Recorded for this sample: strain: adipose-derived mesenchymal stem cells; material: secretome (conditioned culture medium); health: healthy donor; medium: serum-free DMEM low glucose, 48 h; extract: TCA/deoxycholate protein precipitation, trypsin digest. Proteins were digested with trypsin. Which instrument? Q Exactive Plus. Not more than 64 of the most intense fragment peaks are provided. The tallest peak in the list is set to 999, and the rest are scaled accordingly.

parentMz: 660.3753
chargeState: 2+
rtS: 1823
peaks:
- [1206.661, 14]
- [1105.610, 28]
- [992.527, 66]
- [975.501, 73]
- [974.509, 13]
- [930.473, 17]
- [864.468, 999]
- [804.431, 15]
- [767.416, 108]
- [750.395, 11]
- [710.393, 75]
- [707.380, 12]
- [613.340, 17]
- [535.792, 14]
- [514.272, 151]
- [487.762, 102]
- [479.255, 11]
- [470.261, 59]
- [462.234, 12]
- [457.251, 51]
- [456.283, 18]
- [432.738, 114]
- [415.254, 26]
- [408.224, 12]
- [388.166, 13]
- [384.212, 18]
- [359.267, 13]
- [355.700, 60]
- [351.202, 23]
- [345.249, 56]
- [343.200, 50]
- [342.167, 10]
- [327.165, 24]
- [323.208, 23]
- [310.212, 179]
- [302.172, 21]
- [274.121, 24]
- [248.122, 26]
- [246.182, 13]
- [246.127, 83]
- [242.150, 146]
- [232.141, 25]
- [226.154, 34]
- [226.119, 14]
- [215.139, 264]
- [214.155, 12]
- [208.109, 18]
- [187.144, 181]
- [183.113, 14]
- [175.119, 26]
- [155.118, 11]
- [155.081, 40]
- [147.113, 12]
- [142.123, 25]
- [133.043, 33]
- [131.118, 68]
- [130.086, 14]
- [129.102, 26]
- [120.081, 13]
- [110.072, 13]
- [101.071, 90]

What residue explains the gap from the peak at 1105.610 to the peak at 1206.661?
The residue mass of threonine (T) is 101.048, which matches the gap of 101.051.

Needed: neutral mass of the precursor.
Taking the proton mass 1.00728 off the m/z and then multiplying by 2 gives 1318.736 Da.

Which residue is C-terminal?
Arginine, i.e. R.

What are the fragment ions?
175.119 [y1] | 232.141 [y2] | 457.251 [y4] | 514.272 [y5] | 613.340 [y6] | 710.393 [y7] | 355.700 [y7 2+] | 767.416 [y8] | 384.212 [y8 2+] | 864.468 [y9] | 432.738 [y9 2+] | 992.527 [y10] | 1105.610 [y11] | 1206.661 [y12] | 215.139 [b2] | 456.283 [b4] | 750.395 [y8-NH3] | 975.501 [y10-NH3] | 310.212 [b3-H2O] | 187.144 [a2] | 155.081 [internal-PG] | 214.155 [internal-IQ-CO] | 226.119 [internal-QP] | 242.150 [internal-IQ] | 343.200 [internal-TIQ] | 351.202 [internal-PGPV] | 408.224 [internal-PGPVG] | 101.071 [Imm-Q]

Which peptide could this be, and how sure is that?
1) ITIQPGPVGPQGR | 99%

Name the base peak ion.
Ion y9 is the peak at m/z 864.468: the last 9 residues (PGPVGPQGR), charge 1+.

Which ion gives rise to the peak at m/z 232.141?
m/z 232.141, ion y2, the last 2 residues (GR), charge 1+.

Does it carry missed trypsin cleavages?
No.